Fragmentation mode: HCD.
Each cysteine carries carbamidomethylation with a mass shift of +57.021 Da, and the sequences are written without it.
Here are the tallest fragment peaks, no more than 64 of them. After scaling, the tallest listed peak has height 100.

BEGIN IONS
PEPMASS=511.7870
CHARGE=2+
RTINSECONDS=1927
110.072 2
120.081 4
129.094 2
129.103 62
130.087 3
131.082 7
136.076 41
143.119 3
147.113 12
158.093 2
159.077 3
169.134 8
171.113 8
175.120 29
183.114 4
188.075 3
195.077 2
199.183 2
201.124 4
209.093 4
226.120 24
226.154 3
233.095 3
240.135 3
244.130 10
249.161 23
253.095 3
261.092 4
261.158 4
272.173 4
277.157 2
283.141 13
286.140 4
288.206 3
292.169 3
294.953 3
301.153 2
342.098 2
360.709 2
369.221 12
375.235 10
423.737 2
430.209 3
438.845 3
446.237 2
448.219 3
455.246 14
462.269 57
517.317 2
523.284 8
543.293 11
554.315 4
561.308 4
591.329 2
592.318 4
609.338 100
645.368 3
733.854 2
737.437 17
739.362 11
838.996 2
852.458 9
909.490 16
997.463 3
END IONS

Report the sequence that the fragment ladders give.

The 2+ precursor at m/z 511.7870 corresponds to a neutral mass of 1021.559 Da.

Start at 19.018 (water plus a proton) and follow the y series from the C-terminus:
y1 175.120: +156.102 = R
y2 288.206: +113.086 = L/I
y3 375.235: +87.029 = S
y4 462.269: +87.034 = S
y5 609.338: +147.069 = F
y6 737.437: +128.099 = K
y7 852.458: +115.021 = D
y8 909.490: +57.032 = G
Last y ion to whole peptide (MH+): 113.08 = L/I

b ions in order from the N-terminus, measured from a proton (1.007):
b2 171.113: +170.106 = perhaps A + V, or G + L/I (order unknown)
b3 286.140: +115.027 = D
b5 561.308: +275.168 = perhaps F + K (order unknown)

Result: LGDKFSSLR, 1021.556 Da (calculated). These steps cannot tell L from I.

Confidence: near certain
Ion assignments: 175.120 y1, 288.206 y2, 375.235 y3, 462.269 y4, 609.338 y5, 737.437 y6, 369.221 y6²⁺, 852.458 y7, 909.490 y8, 455.246 y8²⁺, 171.113 b2, 286.140 b3, 561.308 b5, 158.093 y1-NH3, 591.329 y5-H2O, 592.318 y5-NH3, 360.709 y6-NH3²⁺, 446.237 y8-H2O²⁺, 543.293 b5-H2O, 143.119 a2, 183.114 internal SL-H2O, 201.124 internal SL, 244.130 internal DK, 301.153 internal GDK, 448.219 internal GDKF, 120.081 imm. F